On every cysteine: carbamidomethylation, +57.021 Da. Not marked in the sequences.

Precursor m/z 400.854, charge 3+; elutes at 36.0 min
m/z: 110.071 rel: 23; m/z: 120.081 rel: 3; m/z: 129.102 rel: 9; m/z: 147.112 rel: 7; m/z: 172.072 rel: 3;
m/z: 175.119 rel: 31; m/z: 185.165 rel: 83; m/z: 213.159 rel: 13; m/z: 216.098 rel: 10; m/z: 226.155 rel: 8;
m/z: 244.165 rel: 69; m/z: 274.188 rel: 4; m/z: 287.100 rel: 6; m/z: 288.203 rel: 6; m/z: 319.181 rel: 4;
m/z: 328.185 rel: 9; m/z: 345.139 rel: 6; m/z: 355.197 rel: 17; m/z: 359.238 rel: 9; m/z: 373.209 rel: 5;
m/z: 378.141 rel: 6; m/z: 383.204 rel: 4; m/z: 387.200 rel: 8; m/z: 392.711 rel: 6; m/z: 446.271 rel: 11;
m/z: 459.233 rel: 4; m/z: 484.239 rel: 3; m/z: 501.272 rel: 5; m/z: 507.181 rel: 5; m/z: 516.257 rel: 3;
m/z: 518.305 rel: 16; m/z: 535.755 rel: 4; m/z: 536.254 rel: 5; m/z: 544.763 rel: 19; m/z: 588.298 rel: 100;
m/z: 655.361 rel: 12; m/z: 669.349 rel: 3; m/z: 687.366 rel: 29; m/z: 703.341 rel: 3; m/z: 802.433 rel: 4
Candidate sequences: {"EEHEETSAIR": 0.99}
Mods: none
Protein match: SEC24 homolog D, COPII coat complex component (Sec24d, Q6NXL1)
Taxon: Mus musculus
Order not fixed by the main ion series: E2-T6
Assignments: 175.119 y1; 288.203 y2; 359.238 y3; 446.271 y4; 536.254 y9^2; 378.141 b6^2; 507.181 b4-H2O; 110.071 imm. H

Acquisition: The sample derives from Mus musculus. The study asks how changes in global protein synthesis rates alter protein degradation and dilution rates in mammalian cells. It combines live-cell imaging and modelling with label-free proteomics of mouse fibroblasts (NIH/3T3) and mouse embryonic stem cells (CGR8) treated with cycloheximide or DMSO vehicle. Digestion protease: trypsin. Data were collected with HCD fragmentation on Orbitrap Exploris 480.